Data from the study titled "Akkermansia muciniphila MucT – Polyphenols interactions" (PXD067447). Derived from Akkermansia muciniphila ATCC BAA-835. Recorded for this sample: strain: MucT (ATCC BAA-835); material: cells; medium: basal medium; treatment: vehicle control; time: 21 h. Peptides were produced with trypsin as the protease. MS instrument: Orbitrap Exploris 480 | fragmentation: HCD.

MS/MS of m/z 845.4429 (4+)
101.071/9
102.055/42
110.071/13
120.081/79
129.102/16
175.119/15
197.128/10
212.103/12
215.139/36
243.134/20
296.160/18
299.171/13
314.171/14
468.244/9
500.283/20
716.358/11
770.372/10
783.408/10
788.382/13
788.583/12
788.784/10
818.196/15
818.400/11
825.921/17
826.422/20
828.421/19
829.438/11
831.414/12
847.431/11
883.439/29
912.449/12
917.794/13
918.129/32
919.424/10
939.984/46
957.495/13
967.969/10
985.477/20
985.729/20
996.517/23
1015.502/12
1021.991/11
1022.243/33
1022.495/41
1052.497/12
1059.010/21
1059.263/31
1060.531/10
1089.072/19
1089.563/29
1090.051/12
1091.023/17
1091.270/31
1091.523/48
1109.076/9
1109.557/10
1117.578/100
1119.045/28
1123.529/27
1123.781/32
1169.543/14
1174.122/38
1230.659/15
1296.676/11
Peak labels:
ion	m/z
imm Q	101.071
a1	102.055
imm H	110.071
y1	175.119
a2	215.139
b2	243.134
b3-H2O	296.160
internal-GQI	299.171
b3	314.171
b5-H2O	468.244
y4	500.283
y6	716.358
b9-H2O	770.372
b9	788.382
y14 2+	825.921
y14 2+ isotope	826.422
y7	829.438
y15 2+	883.439
b10	919.424
y16 2+	939.984
y8	957.495
y17 2+	996.517
y19 2+	1089.072
y20-NH3 2+	1109.076
y20 2+	1117.578
y21 2+	1174.122
y22 2+	1230.659
Proposed peptides:
- ELAATGGSTMLIGGQILDLEGEHKQLSEPEVR (very likely)
Modified residues: none
Molecular formula: C144H240N40O51S
Calculated mass: 3377.7137 Da
Error: +8.5 ppm
Explained intensity: 44%
Protein match: Polyprenyl synthetase (Amuc_1264, B2URK4)
Residues: 145-176
Organism: Akkermansia muciniphila